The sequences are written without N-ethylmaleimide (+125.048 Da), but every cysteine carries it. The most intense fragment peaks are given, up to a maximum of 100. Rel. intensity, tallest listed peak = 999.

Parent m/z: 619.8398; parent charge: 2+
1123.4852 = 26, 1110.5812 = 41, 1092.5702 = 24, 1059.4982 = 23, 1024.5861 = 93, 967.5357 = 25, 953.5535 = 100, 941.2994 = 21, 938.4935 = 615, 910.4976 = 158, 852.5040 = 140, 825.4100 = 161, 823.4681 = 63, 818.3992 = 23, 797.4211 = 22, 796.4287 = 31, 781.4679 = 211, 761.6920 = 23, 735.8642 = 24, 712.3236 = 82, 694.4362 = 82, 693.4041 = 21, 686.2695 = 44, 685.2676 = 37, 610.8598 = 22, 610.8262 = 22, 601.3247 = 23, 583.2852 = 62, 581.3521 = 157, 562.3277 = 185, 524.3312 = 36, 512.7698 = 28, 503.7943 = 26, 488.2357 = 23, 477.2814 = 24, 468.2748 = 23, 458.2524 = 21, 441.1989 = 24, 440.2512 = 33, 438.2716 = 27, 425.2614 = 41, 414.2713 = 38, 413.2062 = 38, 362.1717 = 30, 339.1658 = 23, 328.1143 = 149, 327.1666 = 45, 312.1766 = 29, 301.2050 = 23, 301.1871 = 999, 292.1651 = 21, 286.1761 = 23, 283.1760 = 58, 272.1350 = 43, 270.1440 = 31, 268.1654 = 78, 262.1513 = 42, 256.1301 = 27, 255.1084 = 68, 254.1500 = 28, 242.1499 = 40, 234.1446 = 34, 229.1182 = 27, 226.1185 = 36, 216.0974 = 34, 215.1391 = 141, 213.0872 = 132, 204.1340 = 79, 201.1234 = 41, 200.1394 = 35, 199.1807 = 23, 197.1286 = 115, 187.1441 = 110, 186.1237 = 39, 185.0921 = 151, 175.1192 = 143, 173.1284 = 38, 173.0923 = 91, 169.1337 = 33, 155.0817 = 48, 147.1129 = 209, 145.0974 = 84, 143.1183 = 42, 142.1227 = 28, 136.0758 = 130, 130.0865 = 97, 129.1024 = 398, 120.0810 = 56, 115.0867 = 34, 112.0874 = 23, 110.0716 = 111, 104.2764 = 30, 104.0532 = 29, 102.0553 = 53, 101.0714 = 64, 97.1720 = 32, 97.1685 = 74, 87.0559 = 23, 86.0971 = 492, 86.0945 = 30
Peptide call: DRPVDELLPGK, 99%
Modified residues: none | Theoretical neutral mass: 1237.6667 Da | Matched intensity: 52% | Cleavages seen: 8 of 10 | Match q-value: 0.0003 | Order not fixed by the main ion series: P3-D5
Identified fragments:
  86.10 Imm-L/I
  102.06 Imm-E
  112.09 Imm-R-NH3
  129.10 y1-H2O
  130.09 y1-NH3
  147.11 y1
  155.08 int(PG)
  169.13 int(PV-CO)
  186.12 y2-H2O
  197.13 int(PV)
  204.13 y2
  255.11 b2-NH3
  268.17 int(LPG)
  272.14 b2
  283.18 y3-H2O
  301.19 y3
  413.21 b7++
  414.27 y4
  441.20 int(PVDE)
  562.33 y10++
  583.29 b5
  712.32 b6
  825.41 b7
  910.50 a8
  938.49 b8
  1092.57 b10
Probable co-eluting peptide: LTATASLGVIHR, charge 2, m/z 619.86; its peaks: y1 175.12, b2 215.14, b3 286.18, y2 312.18, y3 425.26, y4 524.33, y5 581.35, y6 694.44, y7 781.47, y8 852.50, y9 953.55, y10 1024.59

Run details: Organism(s): Drosophila melanogaster. Sample details: strain: S2R+; material: cells; genotype: control knockdown (lacZ dsRNA). The proteins were cleaved with trypsin. Spectra from Q Exactive Plus, fragmentation method HCD.